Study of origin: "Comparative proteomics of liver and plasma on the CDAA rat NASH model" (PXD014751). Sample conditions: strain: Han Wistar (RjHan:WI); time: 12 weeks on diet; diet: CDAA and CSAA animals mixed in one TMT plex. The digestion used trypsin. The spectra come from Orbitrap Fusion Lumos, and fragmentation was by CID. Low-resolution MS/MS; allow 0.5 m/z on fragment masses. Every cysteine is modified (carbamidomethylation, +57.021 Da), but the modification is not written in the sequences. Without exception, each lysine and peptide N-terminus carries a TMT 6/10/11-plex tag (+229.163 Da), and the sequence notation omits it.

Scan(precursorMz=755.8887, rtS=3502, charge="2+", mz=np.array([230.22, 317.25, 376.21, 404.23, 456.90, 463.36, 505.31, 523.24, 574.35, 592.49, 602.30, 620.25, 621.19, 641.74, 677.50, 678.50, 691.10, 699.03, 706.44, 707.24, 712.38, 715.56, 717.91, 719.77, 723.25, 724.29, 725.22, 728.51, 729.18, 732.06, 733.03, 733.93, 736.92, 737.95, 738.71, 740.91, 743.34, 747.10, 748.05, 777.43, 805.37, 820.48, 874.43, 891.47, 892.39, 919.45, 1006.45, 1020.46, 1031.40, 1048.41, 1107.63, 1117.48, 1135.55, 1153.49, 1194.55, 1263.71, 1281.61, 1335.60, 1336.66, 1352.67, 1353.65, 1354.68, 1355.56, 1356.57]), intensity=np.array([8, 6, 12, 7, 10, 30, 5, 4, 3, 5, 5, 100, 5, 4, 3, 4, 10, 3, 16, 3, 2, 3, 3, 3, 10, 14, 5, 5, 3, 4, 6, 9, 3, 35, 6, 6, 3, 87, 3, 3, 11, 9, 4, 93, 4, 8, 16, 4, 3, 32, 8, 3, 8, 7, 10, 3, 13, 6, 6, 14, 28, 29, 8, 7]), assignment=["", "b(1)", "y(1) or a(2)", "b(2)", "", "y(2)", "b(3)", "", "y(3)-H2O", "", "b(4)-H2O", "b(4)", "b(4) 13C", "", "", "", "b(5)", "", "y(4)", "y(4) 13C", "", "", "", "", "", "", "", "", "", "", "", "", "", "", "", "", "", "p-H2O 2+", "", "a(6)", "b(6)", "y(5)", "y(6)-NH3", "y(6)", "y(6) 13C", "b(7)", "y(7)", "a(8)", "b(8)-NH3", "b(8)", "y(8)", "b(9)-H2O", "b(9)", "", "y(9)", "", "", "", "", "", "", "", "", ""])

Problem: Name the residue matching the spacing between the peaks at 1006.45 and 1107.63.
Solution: The difference is 101.18, which corresponds to threonine (T), residue mass 101.05.

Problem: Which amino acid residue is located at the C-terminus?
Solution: Lysine [K].

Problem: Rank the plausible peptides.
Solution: SSTDANNESK - 99%

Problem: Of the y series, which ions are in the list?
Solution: y2, y4, y5, y6, y7, y8 and y9.

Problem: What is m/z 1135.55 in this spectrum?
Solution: The ion at m/z 1135.55 is b(9), corresponding to the first 9 residues (SSTDANNES), charge 1+.

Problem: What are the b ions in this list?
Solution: b1, b2, b3, b4, b5, b6, b7, b8 and b9.